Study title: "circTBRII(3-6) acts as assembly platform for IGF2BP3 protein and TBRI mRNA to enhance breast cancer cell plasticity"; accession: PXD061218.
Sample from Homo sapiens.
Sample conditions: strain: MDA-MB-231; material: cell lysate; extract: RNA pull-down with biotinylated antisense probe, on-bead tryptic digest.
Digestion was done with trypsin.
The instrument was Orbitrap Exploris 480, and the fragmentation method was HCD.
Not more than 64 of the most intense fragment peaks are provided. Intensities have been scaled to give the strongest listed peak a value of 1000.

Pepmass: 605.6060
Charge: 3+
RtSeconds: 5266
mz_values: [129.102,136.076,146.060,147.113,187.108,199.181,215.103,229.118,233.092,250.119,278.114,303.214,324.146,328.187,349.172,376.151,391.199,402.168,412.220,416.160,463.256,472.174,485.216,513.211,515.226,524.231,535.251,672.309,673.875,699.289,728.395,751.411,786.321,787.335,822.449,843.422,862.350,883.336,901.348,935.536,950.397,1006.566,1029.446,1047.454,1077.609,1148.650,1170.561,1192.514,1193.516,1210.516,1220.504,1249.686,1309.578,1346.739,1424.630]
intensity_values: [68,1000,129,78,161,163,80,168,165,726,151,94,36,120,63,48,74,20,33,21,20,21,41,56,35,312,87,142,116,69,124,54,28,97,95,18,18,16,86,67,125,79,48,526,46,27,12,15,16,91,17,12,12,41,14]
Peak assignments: y1+ 147.11 | y3+ 349.17 | y4+ 535.25 | y5+ 672.31 | y6+ 787.34 | y7+ 950.40 | y8+ 1047.45 | y8++ 524.23 | y9+ 1210.52 | y10+ 1309.58 | b2+ 278.11 | b3+ 391.20 | y1-H2O+ 129.10 | y8-H2O+ 1029.45 | y8-H2O++ 515.23 | y9-H2O+ 1192.51 | a2+ 250.12 | internal DV-CO 187.11 | internal DV 215.10 | internal LD 229.12 | internal HW 324.15 | internal LDV 328.19 | internal PYD 376.15 | internal YDH 416.16 | internal PYDH 513.21 | internal PYDHW 699.29 | internal PYDHWS 786.32 | Y immonium 136.08 | y9-H2O+ M+1 1193.52
What it could be: {"NYLDVYPYDHWSDK": "99%"}
Modifications: none
Chemical formula: C85H111N19O26
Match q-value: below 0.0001
Protein: DNA topoisomerase 3-alpha (TOP3A, Q13472)
Residues: 476-489
Species: Homo sapiens
Order taken from the database: N1-Y2, S12-D13